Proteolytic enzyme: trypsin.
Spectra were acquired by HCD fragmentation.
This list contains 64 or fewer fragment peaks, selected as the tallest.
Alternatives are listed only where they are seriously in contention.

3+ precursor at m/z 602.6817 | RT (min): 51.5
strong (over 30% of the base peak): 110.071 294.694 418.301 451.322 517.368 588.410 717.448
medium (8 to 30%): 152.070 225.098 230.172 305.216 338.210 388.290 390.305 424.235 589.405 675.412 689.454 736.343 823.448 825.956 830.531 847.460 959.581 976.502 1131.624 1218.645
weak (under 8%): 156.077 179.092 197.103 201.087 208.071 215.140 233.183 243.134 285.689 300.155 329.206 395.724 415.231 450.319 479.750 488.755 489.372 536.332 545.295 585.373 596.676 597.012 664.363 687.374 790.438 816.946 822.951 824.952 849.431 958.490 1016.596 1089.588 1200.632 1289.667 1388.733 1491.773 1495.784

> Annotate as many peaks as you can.
y1: 451.322
y2²⁺: 294.694
y3: 675.412
y3²⁺: 338.210
y4: 790.438
y4²⁺: 395.724
y5: 847.460
y5²⁺: 424.235
y6: 976.502
y6²⁺: 488.755
y7: 1089.588
y7²⁺: 545.295
y9: 1289.667
y10: 1388.733
b1: 418.301
b2: 517.368
b3: 588.410
b4: 717.448
b5: 830.531
b6: 959.581
b7: 1016.596
b8: 1131.624
b9: 1218.645
y3-H2O²⁺: 329.206
y5-H2O²⁺: 415.231
y6-H2O: 958.490
y6-H2O²⁺: 479.750
a1: 390.305
a2: 489.372
a4: 689.454
p-H2O³⁺: 596.676
p-NH3³⁺: 597.012
int SH-CO: 197.103
int AE: 201.087
int EL-CO: 215.140
int SH: 225.098
int EL: 243.134
int VAE: 300.155
immonium H: 110.071
cleaved tag: 305.216

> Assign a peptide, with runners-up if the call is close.
[TMTpro]-LVAELEGDSHK[TMTpro]
Match confidence: very strong

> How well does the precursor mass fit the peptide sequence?
Calculation gives m/z 602.6799, hence an error of +2.9 ppm.

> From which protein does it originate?
FK506-binding protein-like (FKBPL, Q9UIM3), residues 69 to 79.

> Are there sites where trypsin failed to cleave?
Count: 0.

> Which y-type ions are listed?
y1, y2, y3, y4, y5, y6, y7, y9 and y10.